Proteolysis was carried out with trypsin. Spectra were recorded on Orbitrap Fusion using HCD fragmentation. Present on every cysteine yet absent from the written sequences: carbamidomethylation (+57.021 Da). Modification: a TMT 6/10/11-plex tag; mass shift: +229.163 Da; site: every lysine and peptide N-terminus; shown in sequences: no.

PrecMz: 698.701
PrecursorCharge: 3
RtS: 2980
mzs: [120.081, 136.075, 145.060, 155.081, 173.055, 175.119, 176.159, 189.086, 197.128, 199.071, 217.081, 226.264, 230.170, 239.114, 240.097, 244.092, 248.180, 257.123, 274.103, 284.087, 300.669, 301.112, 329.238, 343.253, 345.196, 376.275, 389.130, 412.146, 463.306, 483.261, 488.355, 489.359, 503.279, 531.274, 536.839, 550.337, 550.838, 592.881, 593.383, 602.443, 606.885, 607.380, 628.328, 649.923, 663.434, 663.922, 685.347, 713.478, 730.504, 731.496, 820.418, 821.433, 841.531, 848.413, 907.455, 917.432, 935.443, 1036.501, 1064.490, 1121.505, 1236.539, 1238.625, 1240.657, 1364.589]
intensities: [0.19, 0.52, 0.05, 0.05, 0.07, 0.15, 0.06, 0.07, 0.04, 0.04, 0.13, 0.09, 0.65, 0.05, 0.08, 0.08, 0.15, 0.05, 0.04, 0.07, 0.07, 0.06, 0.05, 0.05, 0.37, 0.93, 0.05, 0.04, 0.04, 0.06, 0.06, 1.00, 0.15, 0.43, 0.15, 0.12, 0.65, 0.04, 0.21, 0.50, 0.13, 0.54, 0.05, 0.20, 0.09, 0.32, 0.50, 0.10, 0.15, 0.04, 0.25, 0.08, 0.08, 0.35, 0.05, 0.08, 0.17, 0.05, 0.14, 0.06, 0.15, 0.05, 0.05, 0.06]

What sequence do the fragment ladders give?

In neutral form, the 3+ precursor at m/z 698.701 has a mass of 2093.081 Da.

The y ladder begins at 19.018 (water plus a proton) and is read from the C-terminus:
y1 376.275: +357.257 = K(+229.16)
y2 489.359: +113.084 = L/I
y3 602.443: +113.084 = L/I
y4 730.504: +128.061 = Q
Final y -> MH+: 1363.58 = a gap of unknown composition

From a start of one proton (1.007), the b ions read from the N-terminal end:
b1 345.196: +344.189 = D with the terminal +229.16
b2 531.274: +186.078 = W
b3 628.328: +97.054 = P
b4 685.347: +57.019 = G
b5 848.413: +163.066 = Y
b6 935.443: +87.030 = S
b7 1064.490: +129.047 = E
b8 1121.505: +57.015 = G
b9 1236.539: +115.034 = D
b10 1364.589: +128.050 = Q

For the matched peptide, DWPGYSEGDQQLLK, the calculated mass is 2093.084 Da. Note that the steps do not separate L from I.

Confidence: confident, 99%
Peak annotations: 136.075 imm. Y | 145.060 GD-CO internal | 155.081 PG internal | 173.055 GD internal | 189.086 SE-CO internal | 199.071 SE-H2O internal | 217.081 SE internal | 230.170 whole tag | 244.092 DQ internal | 257.123 QQ internal | 274.103 SEG internal | 301.112 GDQ internal | 345.196 b1 | 376.275 y1 | 389.130 SEGD internal | 489.359 y2 | 503.279 a2 | 531.274 b2 | 602.443 y3 | 628.328 b3 | 685.347 b4 | 713.478 y4-NH3 | 730.504 y4 | 820.418 a5 | 841.531 y5-NH3 | 848.413 b5 | 907.455 a6 | 917.432 b6-H2O | 935.443 b6 | 1064.490 b7 | 1121.505 b8 | 1236.539 b9 | 1364.589 b10